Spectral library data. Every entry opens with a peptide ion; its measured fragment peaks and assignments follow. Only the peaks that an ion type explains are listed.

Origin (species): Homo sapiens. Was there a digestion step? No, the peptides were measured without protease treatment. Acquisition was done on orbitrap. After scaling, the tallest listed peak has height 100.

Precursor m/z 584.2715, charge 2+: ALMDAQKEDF
84.043 18 immonium E-H2O
84.081 27 immonium K-NH3
86.097 100 immonium L/I
101.071 22 immonium Q
102.055 6 immonium E
104.053 36 immonium M
120.081 52 immonium F
157.133 86 a2
166.086 18 y1
185.128 33 b2
457.241 5 int(AQKE)
538.250 19 y4
737.337 9 y6
852.369 22 y7
983.408 10 y8
Confidence: confident

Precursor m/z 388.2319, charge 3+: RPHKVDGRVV
84.081 38 immonium K-NH3
110.072 41 immonium H
112.087 3 immonium R-NH3
118.086 15 y1
187.108 10 b3-H2O 2+
235.120 3 int(PH)
237.134 4 b2-NH3
254.161 73 b2
260.161 22 b4 2+
266.162 20 int(HK)
309.695 19 b5 2+
329.159 4 int(DGR)
363.221 6 a3
373.210 28 b3-H2O
391.219 19 b3
428.224 3 int(VDGR)
430.278 58 y4
455.265 11 y8 2+
519.312 19 b4
545.303 100 y5
600.371 10 b5-H2O
644.372 70 y6
772.464 17 y7
1162.675 83 parent
Confidence: confident

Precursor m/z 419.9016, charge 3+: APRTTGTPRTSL
132.102 10 y1
169.098 2 b2
287.172 10 y5 2+
329.185 2 y6-NH3 2+
442.239 6 int(PRTS)
476.278 5 y4
510.276 2 b5-NH3
513.277 4 int(PRTTG)
554.794 6 b11-H2O 2+
555.317 3 y5-H2O
556.316 9 y5-NH3
573.335 100 y5
585.324 3 y11-NH3 2+
614.320 3 int(PRTTGT)
657.365 4 y6-NH3
667.347 3 b7-H2O
674.377 2 y6
685.358 7 b7
731.398 6 y7
1089.598 5 y10
1098.600 13 a11
1126.583 9 b11
1186.652 31 y11
1257.692 31 parent
Confidence: confident

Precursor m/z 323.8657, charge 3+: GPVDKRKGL
70.066 100 immonium P
72.081 58 immonium V
84.081 19 immonium K-NH3
86.097 51 immonium L/I
112.087 4 immonium R-NH3
127.086 44 a2
132.102 10 y1
155.081 20 b2
292.698 15 y5-NH3 2+
312.155 12 int(PVD)
601.414 91 y5
716.441 67 y6
797.492 12 y7-H2O
815.502 98 y7
912.566 75 y8
Confidence: confident